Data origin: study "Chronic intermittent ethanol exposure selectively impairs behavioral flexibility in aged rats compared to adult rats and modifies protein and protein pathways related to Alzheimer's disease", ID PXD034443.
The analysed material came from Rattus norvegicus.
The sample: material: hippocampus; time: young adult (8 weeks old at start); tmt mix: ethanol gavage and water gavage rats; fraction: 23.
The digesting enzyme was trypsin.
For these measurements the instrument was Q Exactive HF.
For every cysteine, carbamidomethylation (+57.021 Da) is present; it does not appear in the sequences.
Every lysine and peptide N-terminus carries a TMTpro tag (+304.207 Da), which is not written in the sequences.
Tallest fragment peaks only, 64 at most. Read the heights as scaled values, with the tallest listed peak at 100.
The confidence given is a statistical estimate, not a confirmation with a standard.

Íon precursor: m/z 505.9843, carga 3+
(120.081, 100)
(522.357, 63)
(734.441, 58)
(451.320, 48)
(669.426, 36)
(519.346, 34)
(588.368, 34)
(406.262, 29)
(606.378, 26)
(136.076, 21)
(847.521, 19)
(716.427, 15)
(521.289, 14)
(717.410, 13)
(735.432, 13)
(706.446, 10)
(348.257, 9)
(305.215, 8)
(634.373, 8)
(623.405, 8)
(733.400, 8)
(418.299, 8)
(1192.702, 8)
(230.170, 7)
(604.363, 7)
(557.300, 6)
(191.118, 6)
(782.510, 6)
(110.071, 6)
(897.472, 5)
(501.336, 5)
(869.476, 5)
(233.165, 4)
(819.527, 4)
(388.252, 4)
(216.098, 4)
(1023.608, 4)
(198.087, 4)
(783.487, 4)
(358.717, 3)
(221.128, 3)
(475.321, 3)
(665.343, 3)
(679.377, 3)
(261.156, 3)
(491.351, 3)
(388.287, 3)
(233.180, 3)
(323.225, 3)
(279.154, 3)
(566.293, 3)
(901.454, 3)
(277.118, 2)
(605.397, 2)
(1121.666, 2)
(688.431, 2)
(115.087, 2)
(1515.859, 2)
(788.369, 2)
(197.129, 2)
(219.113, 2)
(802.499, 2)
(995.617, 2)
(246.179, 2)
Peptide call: TISQLFAK - very strong, 99%
Modifications: only the fixed ones | Mass error: -0.5 ppm | Share of listed intensity explained: 72% | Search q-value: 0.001 | Protein: Angiomotin (Amot, A0A0G2JX94) | Residues: 515-522 | Taxon: Rattus norvegicus | Measured neutral mass: 1514.931 Da | Residues the ladder does not order: none
Assigned peaks: {"451.320": "y1", "522.357": "y2", "669.426": "y3", "782.510": "y4", "406.262": "b1", "519.346": "b2", "606.378": "b3", "734.441": "b4", "847.521": "b5", "501.336": "b2-H2O", "588.368": "b3-H2O", "716.427": "b4-H2O", "717.410": "b4-NH3", "491.351": "a2", "706.446": "a4", "819.527": "a5", "191.118": "int FA-CO", "198.087": "int SQ-H2O", "216.098": "int SQ", "219.113": "int FA", "120.081": "Imm-F", "305.215": "intact tag"}